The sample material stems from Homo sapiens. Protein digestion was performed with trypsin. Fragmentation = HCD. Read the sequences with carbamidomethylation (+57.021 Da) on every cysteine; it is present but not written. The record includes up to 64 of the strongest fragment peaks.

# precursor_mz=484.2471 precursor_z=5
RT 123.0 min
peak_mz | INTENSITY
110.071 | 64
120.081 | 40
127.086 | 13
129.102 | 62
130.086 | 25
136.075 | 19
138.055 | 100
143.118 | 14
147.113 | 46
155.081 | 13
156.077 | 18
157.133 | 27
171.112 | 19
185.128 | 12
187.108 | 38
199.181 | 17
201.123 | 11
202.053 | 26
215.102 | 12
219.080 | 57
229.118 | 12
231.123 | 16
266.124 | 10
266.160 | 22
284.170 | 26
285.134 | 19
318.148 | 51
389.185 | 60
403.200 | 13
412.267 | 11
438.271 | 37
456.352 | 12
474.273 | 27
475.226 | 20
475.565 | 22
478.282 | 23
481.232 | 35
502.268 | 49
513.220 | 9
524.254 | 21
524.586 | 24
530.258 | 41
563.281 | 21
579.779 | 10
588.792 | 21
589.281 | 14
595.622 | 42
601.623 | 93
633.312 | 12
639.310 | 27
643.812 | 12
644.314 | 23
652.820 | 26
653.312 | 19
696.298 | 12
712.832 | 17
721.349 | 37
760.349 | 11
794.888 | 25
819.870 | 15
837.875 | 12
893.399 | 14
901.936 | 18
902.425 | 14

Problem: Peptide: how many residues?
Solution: 21 amino acid residues.

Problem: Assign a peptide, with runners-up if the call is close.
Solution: AM(ox)VALIDVFHQYSGREGDKHK 0.99

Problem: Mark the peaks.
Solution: {"110.07": "immonium H", "120.08": "immonium F", "129.10": "y1-H2O+", "130.09": "y1-NH3+", "136.08": "immonium Y", "143.12": "VA-CO internal", "147.11": "y1+", "155.08": "b2-CH4SO+", "157.13": "AL-CO internal", "171.11": "VA internal", "185.13": "AL internal", "187.11": "DV-CO internal", "201.12": "ID-CO internal", "215.10": "DV internal", "219.08": "b2+", "229.12": "ID internal", "266.12": "HQ internal", "266.16": "y2-H2O+", "284.17": "y2+", "285.13": "FH internal", "318.15": "b3+", "389.19": "b4+", "412.27": "y3+", "438.27": "b5-CH4SO+", "474.27": "a5+", "481.23": "y12+++", "502.27": "b5+", "530.26": "y13+++", "563.28": "y14+++", "588.79": "y10++", "601.62": "y15+++", "643.81": "y11-H2O++", "652.82": "y11++", "712.83": "y12-NH3++", "721.35": "y12++", "794.89": "y13++", "901.94": "y15++"}

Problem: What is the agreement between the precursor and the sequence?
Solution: theoretical_mz=484.2464; error=+1.4 ppm.

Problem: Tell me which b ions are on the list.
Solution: b2, b3, b4 and b5.